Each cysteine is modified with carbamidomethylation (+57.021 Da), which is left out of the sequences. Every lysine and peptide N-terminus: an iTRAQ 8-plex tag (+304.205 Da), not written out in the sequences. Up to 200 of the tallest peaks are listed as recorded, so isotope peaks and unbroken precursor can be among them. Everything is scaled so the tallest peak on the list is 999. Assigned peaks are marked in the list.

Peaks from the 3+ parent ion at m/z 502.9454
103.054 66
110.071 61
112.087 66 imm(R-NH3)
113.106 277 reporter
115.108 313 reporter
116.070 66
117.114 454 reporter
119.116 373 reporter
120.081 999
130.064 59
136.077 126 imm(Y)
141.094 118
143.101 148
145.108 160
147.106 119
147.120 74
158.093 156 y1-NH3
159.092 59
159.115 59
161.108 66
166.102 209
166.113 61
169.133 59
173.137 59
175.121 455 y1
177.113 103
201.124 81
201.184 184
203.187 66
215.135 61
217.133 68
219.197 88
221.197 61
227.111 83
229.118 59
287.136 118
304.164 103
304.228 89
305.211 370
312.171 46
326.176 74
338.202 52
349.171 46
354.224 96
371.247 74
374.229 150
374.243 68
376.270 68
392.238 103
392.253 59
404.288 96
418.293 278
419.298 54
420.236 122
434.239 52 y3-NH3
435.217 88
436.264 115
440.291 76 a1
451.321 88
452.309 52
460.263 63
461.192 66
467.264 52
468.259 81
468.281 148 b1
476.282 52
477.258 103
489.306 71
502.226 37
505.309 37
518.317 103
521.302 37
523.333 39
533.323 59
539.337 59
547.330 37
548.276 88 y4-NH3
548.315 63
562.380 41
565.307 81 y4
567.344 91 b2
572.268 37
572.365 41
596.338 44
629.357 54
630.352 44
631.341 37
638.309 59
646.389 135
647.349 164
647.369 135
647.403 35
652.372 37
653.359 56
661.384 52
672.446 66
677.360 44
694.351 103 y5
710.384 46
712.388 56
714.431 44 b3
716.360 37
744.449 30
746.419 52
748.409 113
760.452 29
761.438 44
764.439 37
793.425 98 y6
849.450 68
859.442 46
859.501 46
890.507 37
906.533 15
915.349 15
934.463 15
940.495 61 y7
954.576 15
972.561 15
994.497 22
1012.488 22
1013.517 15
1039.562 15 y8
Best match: YVFVENLYR [almost certain, 99%]
Elemental formula: C65[13C]7H107N16[15N]O18 | Mass error: -2.7 ppm | Share of listed intensity explained: 27% | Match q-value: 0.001 | Stretches of unproven order: N6-Y8

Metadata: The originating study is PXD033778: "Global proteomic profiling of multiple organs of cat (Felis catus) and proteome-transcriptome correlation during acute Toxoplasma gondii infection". Taxonomy: Felis catus. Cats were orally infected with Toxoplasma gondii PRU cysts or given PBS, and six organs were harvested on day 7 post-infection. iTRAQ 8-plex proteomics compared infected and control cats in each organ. Conditions of this sample: time: 7 days post-infection. The peptides come from proteins digested with trypsin. The mass spectrometer was TripleTOF 5600.